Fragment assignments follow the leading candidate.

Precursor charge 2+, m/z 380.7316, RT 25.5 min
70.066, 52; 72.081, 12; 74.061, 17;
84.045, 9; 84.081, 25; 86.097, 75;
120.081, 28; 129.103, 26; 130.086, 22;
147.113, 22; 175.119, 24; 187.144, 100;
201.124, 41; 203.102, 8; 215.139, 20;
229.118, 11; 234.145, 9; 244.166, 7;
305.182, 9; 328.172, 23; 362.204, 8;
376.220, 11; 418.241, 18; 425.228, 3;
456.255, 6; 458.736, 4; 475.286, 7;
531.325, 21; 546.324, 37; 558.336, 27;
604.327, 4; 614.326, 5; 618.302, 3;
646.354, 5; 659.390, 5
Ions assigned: y1 = 147.113, y3 = 305.182, y4 = 376.220, y5 = 475.286, y6 = 546.324, b2 = 215.139, y1-H2O = 129.103, y1-NH3 = 130.086, y2-NH3 = 201.124, a1 = 74.061, a2 = 187.144, Imm-V = 72.081, Imm-K-NH3 = 84.081, Imm-L/I = 86.097
First choice: TLAVASAK, probability 98%
Elemental formula: C33H61N9O11 | Precursor mass error: -0.5 ppm | Matched intensity: 60% | Cleavages seen: 5 of 7 | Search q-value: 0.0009 | Source protein: Serine/threonine-protein kinase DCLK2 (Dclk2, Q6PGN3) | Organism: Mus musculus | Neutral mass: 759.449 Da | Order not shown by the fragments: T1-L2, S6-A7

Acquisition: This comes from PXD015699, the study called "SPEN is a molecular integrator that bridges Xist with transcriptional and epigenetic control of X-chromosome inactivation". Sample from Mus musculus. Experimental condition: material: nuclear extract; extract: GFP-trap immunoprecipitate. Protein digestion was performed with trypsin. MS instrument: Q Exactive HF-X | fragmentation: HCD.